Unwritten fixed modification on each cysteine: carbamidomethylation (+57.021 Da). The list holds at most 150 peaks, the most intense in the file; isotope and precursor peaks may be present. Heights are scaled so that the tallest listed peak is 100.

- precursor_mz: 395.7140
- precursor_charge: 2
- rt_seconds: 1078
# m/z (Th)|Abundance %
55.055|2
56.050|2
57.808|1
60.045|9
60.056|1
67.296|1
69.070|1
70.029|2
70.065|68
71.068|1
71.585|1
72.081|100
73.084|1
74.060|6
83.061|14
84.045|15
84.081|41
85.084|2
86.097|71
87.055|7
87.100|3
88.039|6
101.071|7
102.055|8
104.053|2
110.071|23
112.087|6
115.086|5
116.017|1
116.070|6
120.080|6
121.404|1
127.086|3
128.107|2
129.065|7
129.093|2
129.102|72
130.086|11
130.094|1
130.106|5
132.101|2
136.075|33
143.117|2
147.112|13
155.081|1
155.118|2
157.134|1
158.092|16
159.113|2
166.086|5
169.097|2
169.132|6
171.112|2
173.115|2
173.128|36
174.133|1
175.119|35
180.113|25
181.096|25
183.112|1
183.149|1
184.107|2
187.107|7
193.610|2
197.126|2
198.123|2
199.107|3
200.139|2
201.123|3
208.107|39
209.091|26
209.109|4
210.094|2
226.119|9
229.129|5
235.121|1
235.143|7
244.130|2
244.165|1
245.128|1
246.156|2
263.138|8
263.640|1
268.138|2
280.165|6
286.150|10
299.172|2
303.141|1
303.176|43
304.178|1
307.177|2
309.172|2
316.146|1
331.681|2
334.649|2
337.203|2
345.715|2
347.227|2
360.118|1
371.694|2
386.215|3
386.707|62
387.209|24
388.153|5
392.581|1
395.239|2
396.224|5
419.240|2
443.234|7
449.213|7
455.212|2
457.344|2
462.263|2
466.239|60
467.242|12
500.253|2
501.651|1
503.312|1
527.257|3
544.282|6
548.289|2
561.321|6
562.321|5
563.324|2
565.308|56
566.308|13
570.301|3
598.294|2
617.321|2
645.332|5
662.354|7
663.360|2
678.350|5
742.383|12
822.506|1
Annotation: y1 = 175.119 | y2 = 246.156 | y3 = 303.176 | y4 = 466.239 | y5 = 565.308 | y6 = 662.354 | y6^2 = 331.681 | b2 = 226.119 | y1-NH3 = 158.092 | y2-NH3 = 229.129 | y3-NH3 = 286.150 | y4-NH3 = 449.213 | y6-NH3 = 645.332 | b2-H2O = 208.107 | b2-NH3 = 209.091 | b3-H2O = 307.177 | b5-H2O = 527.257 | b6-H2O = 598.294 | a1 = 101.071 | a2 = 198.123 | parent-H2O^2 = 386.707 | internal-GA = 129.065 | internal-PV-CO = 169.132 | internal-PV = 197.126 | internal-VY-CO = 235.143 | internal-VY = 263.138 | immonium P = 70.065 | immonium V = 72.081 | immonium Q-NH3 = 84.045 | immonium R-NH3 = 112.087 | immonium Y = 136.075 | immonium P+i = 71.068 | immonium V+i = 73.084 | b2-H2O+i = 209.109 | b2-NH3+i = 210.094 | y3+i = 304.178 | parent-H2O^2+i = 387.209 | y4+i = 467.242 | y5+i = 566.308 | y6+i = 663.360
Candidate sequences: {"QPVYGAR": "99%"}
Mods: none | Theoretical neutral mass: 789.4133 Da | Error: +0.1 ppm | Cleavages seen: 6 of 6 | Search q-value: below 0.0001 | Measured neutral mass: 789.413 Da

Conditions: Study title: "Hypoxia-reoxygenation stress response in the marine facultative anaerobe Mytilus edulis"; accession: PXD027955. In terms of species, the sample is from Mytilus edulis. Experimental condition: material: digestive gland mitochondria; extract: phosphoprotein enrichment; treatment: normoxic control. Proteolysis: trypsin. The instrument was Q Exactive.